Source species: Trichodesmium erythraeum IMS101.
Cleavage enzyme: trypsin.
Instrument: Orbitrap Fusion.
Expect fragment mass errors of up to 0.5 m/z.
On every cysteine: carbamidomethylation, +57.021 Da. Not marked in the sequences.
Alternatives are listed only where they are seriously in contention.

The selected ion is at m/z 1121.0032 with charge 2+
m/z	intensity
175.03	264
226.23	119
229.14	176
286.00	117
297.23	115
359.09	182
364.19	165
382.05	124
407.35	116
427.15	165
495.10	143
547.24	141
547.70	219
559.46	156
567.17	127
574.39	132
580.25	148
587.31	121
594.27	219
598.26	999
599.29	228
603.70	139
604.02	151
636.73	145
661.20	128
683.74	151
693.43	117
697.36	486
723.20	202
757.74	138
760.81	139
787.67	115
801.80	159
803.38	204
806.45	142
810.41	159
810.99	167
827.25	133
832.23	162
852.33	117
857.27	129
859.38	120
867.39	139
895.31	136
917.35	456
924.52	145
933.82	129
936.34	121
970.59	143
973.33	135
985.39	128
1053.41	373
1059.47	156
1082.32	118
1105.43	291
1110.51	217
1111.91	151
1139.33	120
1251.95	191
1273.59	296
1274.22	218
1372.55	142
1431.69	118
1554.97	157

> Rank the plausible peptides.
IDSDEYSSAYGENIVPYYR [99%]

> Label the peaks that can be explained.
175.03 (y1+ +R); 598.26 (y4+ +PYY); 697.36 (y5+ +V); 810.41 (y6+ +I); 924.52 (y7+ +N); 1053.41 (y8+ +E); 1110.51 (y9+ +G); 1273.59 (y10+ +Y); 1431.69 (y12+ +SA); 229.14 (b2+ +ID); 723.20 (b6+); 580.25 (y4-H2O+); 1111.91 (p-H2O++); 599.29 (y4+ isotope)

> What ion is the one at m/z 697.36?
Ion y5+ is the peak at m/z 697.36: the last 5 residues (VPYYR), charge 1+.

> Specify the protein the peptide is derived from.
Phycobilisome linker polypeptide (Tery_4104, Q10XB2), residues 133 to 151.

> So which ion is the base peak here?
m/z 598.26 corresponds to y4+, i.e. the last 4 residues (PYYR), charge 1+.